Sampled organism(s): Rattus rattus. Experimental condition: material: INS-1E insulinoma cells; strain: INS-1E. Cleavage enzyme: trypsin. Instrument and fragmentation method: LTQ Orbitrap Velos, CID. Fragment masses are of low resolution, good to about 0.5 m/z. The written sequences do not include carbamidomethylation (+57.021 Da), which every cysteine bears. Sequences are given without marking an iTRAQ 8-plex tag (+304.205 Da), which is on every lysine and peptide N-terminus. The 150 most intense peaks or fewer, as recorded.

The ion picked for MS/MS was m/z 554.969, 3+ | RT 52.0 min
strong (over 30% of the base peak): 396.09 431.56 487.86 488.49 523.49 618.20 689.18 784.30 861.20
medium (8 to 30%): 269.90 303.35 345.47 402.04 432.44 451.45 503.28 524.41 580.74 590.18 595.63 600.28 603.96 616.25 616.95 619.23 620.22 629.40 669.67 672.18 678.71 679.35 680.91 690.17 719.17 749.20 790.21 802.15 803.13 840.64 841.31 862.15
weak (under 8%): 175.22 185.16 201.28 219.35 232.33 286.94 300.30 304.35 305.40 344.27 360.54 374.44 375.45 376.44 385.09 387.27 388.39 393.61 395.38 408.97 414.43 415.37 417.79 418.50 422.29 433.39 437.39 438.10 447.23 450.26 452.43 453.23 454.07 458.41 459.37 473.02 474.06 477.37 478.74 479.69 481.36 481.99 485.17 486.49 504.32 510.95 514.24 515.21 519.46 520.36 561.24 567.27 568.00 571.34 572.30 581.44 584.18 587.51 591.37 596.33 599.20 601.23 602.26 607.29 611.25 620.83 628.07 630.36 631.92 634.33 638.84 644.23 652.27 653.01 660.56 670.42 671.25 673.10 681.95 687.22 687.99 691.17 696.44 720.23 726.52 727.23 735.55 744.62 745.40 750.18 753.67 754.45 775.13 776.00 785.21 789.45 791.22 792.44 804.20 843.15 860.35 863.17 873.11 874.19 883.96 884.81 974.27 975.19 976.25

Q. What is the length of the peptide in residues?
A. Peptide length = 13 residues.

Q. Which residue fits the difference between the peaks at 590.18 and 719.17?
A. That is a gap of 128.99, so it matches glutamate (E) (residue mass 129.04).

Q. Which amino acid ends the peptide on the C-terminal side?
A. Arginine, i.e. R.

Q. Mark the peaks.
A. 503.28 (y4), 618.20 (y5), 689.18 (y6), 345.47 (y6^2+), 802.15 (y7), 402.04 (y7^2+), 590.18 (b3), 719.17 (b4), 790.21 (b5), 861.20 (b6), 431.56 (b6^2+), 487.86 (b7^2+), 523.49 (b8^2+), 580.74 (b9^2+), 616.25 (b10^2+), 680.91 (b11^2+), 504.32 (y4 iso1), 591.37 (b3 iso1), 619.23 (y5 iso1), 690.17 (y6 iso1), 720.23 (b4 iso1), 791.22 (b5 iso1), 803.13 (y7 iso1), 862.15 (b6 iso1)

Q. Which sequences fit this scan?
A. ATLEAAIADAEQR (confidence 99%)

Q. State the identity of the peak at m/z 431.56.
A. m/z: 431.56 | Ion: b6^2+ | Description: the first 6 residues (ATLEAA), charge 2+

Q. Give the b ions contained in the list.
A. b3, b4, b5, b6, b7, b8, b9, b10 and b11.

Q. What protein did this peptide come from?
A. Keratin, type II cytoskeletal 8 (Krt8, Q10758, Rattus norvegicus), residues 329 to 341 (not unique: other genes encoding it, 1).

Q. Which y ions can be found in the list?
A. y4, y5, y6 and y7.